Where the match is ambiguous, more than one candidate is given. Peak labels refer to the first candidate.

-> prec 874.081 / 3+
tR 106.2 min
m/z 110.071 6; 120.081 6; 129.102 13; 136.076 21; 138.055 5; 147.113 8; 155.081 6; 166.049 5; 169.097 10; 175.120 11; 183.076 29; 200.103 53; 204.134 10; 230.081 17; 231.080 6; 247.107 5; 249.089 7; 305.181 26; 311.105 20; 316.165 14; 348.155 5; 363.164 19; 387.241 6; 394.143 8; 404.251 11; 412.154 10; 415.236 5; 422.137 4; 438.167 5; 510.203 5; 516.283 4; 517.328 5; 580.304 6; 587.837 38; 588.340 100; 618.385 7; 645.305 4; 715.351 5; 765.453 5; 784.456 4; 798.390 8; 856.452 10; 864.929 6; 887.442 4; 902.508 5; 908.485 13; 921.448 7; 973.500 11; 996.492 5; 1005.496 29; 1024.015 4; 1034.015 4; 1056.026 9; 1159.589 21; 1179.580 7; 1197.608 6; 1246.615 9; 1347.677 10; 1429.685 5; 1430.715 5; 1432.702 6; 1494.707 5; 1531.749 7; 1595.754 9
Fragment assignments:
y1 147.11
y2 204.13
y3 305.18
y4 404.25
y5 517.33
y6 618.39
y7 765.45
y8 902.51
y10 1159.59
y10²⁺ 580.30
y11 1246.62
y12 1347.68
y13 1494.71
y14 1595.75
y14²⁺ 798.39
y16²⁺ 921.45
y18²⁺ 1005.50
y19²⁺ 1056.03
b2 200.10
b3 363.16
b4 510.20
y1-H2O 129.10
y13-CH4SO 1430.72
y14-CH4SO 1531.75
y18-CH4SO²⁺ 973.50
y18-H2O²⁺ 996.49
y19-CH4SO²⁺ 1024.02
b2-NH3 183.08
internal PA 169.10
internal M(+15.99)T-H2O 231.08
internal M(+15.99)T 249.09
internal YM(+15.99) 311.11
internal PAF 316.17
internal YM(+15.99)T-H2O 394.14
internal YM(+15.99)T 412.15
internal PAFV 415.24
internal PAFVT 516.28
imm. H 110.07
imm. F 120.08
imm. Y 136.08
Proposed peptides: {"AQYM(+15.99)TPAFVTM(+15.99)TSPC(+57.02)HFTLVTGK": "confident, 99%"}
Molecular formula: C116H178N28O35S3
Bond coverage: 18 of 22
Species: Mus musculus
Measured neutral mass: 2619.221 Da

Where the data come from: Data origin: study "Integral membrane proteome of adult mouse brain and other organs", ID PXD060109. Species sampled: Mus musculus. Recorded for this sample: genotype: wild type; material: intestine; extract: integral membrane fraction (carbonate-extracted); time: adult. Enzyme: trypsin.